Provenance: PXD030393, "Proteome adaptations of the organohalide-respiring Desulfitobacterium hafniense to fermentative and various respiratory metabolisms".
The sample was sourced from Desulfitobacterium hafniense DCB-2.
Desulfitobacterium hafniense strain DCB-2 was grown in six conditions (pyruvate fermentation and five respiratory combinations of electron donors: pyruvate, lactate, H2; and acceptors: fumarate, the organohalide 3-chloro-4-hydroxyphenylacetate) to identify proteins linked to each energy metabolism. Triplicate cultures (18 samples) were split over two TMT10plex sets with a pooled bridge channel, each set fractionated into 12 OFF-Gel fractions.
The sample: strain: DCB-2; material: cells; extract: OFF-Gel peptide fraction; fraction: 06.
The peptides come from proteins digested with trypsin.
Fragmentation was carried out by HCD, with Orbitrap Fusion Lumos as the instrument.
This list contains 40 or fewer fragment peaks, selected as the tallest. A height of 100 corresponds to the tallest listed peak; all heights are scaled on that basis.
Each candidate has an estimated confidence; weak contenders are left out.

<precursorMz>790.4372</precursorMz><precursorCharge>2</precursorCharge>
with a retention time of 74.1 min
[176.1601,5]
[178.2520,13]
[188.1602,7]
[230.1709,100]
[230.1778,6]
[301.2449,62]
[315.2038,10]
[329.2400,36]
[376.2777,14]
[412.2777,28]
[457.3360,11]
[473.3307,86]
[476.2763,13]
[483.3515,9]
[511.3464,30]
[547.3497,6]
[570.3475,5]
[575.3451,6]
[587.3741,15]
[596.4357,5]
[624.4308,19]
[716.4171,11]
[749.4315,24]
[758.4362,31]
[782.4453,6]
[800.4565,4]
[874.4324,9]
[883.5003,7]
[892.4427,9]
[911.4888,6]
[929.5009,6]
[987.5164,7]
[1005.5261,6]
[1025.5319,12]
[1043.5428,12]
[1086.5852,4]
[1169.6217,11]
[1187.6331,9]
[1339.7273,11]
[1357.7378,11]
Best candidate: unidentified
Neutral mass: 1578.860 Da